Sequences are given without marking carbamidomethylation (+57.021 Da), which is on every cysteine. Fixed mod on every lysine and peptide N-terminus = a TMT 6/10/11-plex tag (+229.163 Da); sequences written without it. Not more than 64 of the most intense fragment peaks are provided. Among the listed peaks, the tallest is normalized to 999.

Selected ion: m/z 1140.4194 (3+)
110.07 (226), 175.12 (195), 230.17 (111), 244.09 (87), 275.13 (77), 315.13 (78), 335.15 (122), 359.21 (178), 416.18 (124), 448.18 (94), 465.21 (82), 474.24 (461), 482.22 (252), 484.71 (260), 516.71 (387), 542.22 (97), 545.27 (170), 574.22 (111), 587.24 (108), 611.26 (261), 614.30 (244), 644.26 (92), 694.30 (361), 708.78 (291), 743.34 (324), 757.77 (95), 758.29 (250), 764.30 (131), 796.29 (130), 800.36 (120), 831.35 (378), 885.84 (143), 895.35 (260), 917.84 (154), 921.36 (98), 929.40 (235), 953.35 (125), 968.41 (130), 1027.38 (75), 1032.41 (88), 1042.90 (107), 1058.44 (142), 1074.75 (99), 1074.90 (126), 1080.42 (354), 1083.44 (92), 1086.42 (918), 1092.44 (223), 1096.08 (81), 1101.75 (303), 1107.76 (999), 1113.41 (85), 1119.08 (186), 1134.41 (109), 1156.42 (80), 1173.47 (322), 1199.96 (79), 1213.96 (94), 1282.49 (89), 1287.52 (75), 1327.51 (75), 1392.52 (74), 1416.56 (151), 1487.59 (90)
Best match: EDAS[Phospho]EGEEDNEAGGEAEEDDHHM[Oxidation]EFCR [99%]
Calculated mass: 3418.2350 Da
Explained intensity: 76%
Bonds covered: 17 of 26
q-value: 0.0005
Measured neutral mass: 3418.236 Da
Residues the ladder does not order: S4-E7, N10-E11, G13-E15, A16-D19
Labelled peaks:
175.12 → y1
335.15 → y2
482.22 → y3
611.26 → y4
758.29 → y5
895.35 → y6
448.18 → y6++
1032.41 → y7
516.71 → y7++
574.22 → y8++
796.29 → y12++
917.84 → y15++
953.35 → y16++
1074.90 → y18++
359.21 → b1
474.24 → b2
545.27 → b3
1027.38 → b7
1156.42 → b8
694.30 → y5-CH4SO
831.35 → y6-CH4SO
416.18 → y6-CH4SO++
968.41 → y7-CH4SO
484.71 → y7-CH4SO++
1083.44 → y8-CH4SO
542.22 → y8-CH4SO++
1327.51 → y10-CH4SO
764.30 → y12-CH4SO++
885.84 → y15-CH4SO++
921.36 → y16-CH4SO++
1042.90 → y18-CH4SO++
614.30 → b4-H3PO4
743.34 → b5-H3PO4
800.36 → b6-H3PO4
929.40 → b7-H3PO4
1058.44 → b8-H3PO4
1173.47 → b9-H3PO4
1287.52 → b10-H3PO4
1416.56 → b11-H3PO4
1487.59 → b12-H3PO4
1213.96 → b21-H3PO4++
1282.49 → b22-H3PO4++
1107.76 → p-H3PO4+++
1119.08 → p-CH4SO+++
1134.41 → p-H2O+++
244.09 → NE internal
275.13 → HH internal
315.13 → NEA internal
110.07 → immonium H
230.17 → cleaved tag

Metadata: The biological material was derived from Danio rerio. Liver lysis in 8 M urea, trypsin digestion, TMT labelling and pooling, high-pH reverse-phase fractionation into 6 fractions, IMAC phosphopeptide enrichment; nanoLC (EASY-nLC 1000) Q Exactive Plus DDA, HCD. Experimental condition: material: liver; extract: IMAC phosphopeptide enrichment; tmt mix: wild type and elovl6 knockout livers. The digest was prepared with trypsin. Instrument and fragmentation method: Q Exactive Plus, HCD.